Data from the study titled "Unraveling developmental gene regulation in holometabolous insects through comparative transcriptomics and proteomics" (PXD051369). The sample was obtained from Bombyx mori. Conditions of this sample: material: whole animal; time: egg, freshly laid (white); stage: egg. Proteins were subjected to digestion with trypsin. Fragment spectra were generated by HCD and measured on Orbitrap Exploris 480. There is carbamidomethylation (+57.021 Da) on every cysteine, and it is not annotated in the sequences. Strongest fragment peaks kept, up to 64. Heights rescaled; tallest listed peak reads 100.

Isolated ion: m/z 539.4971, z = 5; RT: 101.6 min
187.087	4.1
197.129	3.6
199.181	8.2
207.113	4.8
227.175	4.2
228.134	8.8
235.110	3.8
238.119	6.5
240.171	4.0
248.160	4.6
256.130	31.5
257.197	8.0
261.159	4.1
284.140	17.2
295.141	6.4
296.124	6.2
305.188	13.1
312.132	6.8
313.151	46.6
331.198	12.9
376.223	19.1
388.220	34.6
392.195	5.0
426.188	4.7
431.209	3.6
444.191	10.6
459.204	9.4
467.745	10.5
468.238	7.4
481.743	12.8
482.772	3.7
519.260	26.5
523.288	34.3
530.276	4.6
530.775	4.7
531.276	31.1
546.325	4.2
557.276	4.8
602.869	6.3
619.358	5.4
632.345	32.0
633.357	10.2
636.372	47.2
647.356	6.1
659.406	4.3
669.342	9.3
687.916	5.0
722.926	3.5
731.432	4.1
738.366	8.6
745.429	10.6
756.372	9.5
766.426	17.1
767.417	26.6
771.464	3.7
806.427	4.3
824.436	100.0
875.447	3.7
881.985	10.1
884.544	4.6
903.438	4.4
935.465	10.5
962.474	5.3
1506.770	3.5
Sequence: KKPVALLM[Oxidation]HGLLGSADDWLLMGPSK, probability 0.99
Backbone bonds with an ion: 12 of 24
Protein: Egg-specific protein (693022, Q17219)
Peak annotations:
ion	m/z
b2-NH3+	240.171
b2+	257.197
y3+	331.198
y4+	388.220
y5+	519.260
b10++	546.325
b11++	602.869
y6+	632.345
b12++	659.406
b13++	687.916
b14-NH3++	722.926
b14++	731.432
y7+	745.429
b17++	881.985